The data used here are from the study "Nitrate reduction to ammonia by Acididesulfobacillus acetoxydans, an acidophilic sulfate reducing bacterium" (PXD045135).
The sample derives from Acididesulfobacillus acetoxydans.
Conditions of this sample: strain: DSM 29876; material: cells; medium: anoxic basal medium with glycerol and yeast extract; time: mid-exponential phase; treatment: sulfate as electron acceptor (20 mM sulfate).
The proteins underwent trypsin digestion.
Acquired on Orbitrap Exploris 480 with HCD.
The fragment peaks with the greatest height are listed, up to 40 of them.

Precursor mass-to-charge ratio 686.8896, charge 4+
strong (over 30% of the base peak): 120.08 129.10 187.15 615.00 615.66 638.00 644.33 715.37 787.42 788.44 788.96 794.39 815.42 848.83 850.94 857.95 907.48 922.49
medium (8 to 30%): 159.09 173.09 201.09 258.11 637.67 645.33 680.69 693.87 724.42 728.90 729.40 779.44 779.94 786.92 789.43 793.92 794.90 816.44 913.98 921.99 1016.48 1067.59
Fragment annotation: 724.42 is y12(2+), 788.44 is y13(2+) +Q, 848.83 is y22(3+), 201.09 is b2 +AE, 258.11 is b3 +G, 129.10 is y1-H2O, 779.44 is y13-H2O(2+), 779.94 is y13-NH3(2+), 173.09 is a2
Putative IDs:
  AEGLIKDVETIQDDKQGVIRLYLK 60%
Measured neutral mass: 2743.529 Da